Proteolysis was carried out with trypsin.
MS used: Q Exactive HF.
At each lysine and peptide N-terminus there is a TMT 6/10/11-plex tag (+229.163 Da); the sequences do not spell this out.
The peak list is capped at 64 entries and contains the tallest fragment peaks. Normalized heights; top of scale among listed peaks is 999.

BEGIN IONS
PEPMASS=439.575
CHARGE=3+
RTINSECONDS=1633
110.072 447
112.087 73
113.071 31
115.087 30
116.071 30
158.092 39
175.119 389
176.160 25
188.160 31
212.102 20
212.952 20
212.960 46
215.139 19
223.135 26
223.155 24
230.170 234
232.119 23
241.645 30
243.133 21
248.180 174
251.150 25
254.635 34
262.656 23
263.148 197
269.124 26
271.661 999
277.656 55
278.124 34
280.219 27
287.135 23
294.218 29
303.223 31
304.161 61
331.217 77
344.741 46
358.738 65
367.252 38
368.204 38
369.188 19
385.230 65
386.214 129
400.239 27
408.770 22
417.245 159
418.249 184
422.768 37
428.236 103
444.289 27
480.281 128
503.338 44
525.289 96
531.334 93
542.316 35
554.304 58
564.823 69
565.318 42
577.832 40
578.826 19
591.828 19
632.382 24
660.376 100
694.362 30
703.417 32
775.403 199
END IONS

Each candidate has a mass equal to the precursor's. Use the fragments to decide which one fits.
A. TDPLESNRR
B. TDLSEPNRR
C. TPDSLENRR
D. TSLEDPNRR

The answer is D, TSLEDPNRR. Count the b and y ions that match: 3 for A, 6 for B, 3 for C and 9 for D.

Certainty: high
Annotated peaks: imm R-NH3 (112.09), y1-NH3 (158.09), y1 (175.12), int PN (212.10), int LE-CO (215.14), y3++ (223.14), cleaved tag (230.17), int LE (243.13), y4-NH3++ (263.15), y4++ (271.66), a1 (303.22), b1 (331.22), int PNR (368.20), b2-H2O (400.24), b2 (418.25), y3-NH3 (428.24), a3 (503.34), y4-NH3 (525.29), b3 (531.33), y4 (542.32), a4 (632.38), b4 (660.38), b5 (775.40)